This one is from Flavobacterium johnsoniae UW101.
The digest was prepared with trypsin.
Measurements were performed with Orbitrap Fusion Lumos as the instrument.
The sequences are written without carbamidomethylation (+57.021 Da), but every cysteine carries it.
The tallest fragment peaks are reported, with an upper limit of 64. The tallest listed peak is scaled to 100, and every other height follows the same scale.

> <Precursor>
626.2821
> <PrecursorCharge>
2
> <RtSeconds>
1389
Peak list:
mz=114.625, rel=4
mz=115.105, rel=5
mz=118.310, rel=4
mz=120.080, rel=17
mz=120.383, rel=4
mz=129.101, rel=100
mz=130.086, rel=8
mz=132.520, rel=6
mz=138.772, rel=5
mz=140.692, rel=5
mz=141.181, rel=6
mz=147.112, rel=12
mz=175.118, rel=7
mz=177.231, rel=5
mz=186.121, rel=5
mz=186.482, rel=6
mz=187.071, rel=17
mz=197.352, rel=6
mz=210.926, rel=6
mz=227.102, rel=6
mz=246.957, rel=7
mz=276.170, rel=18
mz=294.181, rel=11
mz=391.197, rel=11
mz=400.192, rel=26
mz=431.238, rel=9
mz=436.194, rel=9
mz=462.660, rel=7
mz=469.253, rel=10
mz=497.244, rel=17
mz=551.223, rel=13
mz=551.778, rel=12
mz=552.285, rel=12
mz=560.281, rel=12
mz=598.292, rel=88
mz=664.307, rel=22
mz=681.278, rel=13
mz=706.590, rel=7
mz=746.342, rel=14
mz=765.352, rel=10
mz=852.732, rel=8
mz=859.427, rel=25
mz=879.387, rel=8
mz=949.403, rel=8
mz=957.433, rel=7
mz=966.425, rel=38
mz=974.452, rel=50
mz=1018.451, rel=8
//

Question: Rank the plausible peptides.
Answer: GEVSNTLDCTR [confident]

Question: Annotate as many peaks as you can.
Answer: y1 175.118, y2 276.170, y3 436.194, y4 551.223, y5 664.307, y6 765.352, y7 879.387, y8 966.425, b2 187.071, y8-NH3 949.403
Likely also present: FKDLGEEHFK (2+, m/z 625.31): y1 147.112, y2 294.181, b3 391.197, y3 431.238, y4 560.281, y6 746.342, y7 859.427, y8 974.452